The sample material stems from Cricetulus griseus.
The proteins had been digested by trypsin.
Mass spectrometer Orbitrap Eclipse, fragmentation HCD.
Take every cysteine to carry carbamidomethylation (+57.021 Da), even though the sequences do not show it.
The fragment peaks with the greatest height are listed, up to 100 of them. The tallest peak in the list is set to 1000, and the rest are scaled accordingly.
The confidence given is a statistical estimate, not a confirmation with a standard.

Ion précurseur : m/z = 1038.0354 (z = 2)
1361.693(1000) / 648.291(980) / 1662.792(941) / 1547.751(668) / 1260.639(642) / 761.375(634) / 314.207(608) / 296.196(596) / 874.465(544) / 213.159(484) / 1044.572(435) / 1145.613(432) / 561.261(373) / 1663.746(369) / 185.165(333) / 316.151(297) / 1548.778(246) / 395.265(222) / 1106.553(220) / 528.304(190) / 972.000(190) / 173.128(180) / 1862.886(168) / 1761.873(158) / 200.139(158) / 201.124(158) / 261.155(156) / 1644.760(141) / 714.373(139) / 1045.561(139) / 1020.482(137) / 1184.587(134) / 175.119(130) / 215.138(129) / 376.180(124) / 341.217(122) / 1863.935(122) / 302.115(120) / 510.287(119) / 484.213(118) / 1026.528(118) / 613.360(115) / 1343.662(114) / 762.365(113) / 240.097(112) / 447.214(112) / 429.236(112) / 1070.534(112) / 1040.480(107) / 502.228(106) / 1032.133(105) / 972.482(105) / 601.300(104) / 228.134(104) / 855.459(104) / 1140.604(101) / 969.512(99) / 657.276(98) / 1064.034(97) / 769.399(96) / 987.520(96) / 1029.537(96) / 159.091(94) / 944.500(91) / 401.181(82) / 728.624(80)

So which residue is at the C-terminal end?
Lysine, written K.

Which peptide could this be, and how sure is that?
VLTVDWTDTGLLLSGGADNK
Certainty: near certain
Lower-ranked matches: -

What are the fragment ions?
159.091 [Imm-W] | 173.128 [TV-CO internal] | 185.165 [a2+] | 201.124 [TV internal] | 213.159 [b2+] | 215.138 [LT internal] | 261.155 [y2+] | 296.196 [b3-H2O+] | 302.115 [DW internal] | 314.207 [b3+] | 316.151 [TVD internal] | 376.180 [y3+] | 395.265 [b4-H2O+] | 401.181 [VDW internal] | 429.236 [LTVD internal] | 447.214 [y4+] | 502.228 [TVDW internal] | 510.287 [b5-H2O+] | 528.304 [b5+] | 561.261 [y6+] | 648.291 [y7+] | 714.373 [b6+] | 761.375 [y8+] | 874.465 [y9+] | 1029.537 [parent-NH3++] | 1044.572 [y11+] | 1070.534 [b10-H2O+] | 1145.613 [y12+] | 1260.639 [y13+] | 1343.662 [y14-H2O+] | 1361.693 [y14+] | 1547.751 [y15+] | 1644.760 [y16-H2O+] | 1662.792 [y16+] | 1761.873 [y17+] | 1862.886 [y18+]

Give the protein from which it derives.
Ribosome biogenesis protein WDR12 (Wdr12, G3GYV4), residues 389 to 408.

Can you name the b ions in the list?
b2, b3, b5 and b6.